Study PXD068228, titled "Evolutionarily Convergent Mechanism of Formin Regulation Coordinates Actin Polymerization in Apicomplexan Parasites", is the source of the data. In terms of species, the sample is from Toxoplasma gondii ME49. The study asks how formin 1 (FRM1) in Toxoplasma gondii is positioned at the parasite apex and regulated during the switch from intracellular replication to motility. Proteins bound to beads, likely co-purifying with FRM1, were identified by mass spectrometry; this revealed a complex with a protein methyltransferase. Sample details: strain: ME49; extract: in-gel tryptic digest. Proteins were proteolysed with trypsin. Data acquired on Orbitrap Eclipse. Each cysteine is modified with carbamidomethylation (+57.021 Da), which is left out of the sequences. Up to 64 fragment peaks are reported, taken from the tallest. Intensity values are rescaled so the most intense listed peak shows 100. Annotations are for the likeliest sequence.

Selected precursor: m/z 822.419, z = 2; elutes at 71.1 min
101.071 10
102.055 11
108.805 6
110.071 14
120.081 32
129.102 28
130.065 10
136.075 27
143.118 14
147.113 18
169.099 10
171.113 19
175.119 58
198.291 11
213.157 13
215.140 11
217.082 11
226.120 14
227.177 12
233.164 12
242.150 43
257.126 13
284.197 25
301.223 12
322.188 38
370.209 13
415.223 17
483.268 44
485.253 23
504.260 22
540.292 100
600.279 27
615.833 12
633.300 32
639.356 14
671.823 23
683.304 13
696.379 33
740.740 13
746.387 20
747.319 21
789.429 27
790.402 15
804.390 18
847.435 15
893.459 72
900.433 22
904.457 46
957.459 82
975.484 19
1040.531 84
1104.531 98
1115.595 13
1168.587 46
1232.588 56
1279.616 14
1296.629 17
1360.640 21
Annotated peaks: {"y1 +R": 175.119, "y4 +PPN": 483.268, "y5 +G": 540.292, "y6 +V": 639.356, "y7 +G": 696.379, "y9 +GM(+15.99)": 900.433, "y10 +G": 957.459, "y12 +QF": 1232.588, "y13 +Q": 1360.640, "b2 +GL": 171.113, "b3 +L": 284.197, "y10-64": 893.459, "y11-64": 1040.531, "y12-64": 1168.587, "a2": 143.118, "LQQ internal": 370.209, "imm(Q)": 101.071, "imm(F)": 120.081}
Proposed peptide: GLLQQFGGM(+15.99)GVGPPNR
Match confidence: 0.99
Modified residues: oxidation on M9
Elemental formula: C71H114N22O21S
Calculated mass: 1642.8250 Da
Intensity explained: 48%
Backbone bonds with an ion: 10 of 15
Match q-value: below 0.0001
Protein match: Proteasome regulatory subunit (TGME49_269840, A0A125YUB3)
Protein's organism: Toxoplasma gondii
Neutral mass: 1642.823 Da
Order not fixed by the main ion series: G1-L2, Q5-F6, G8-M9, P13-N15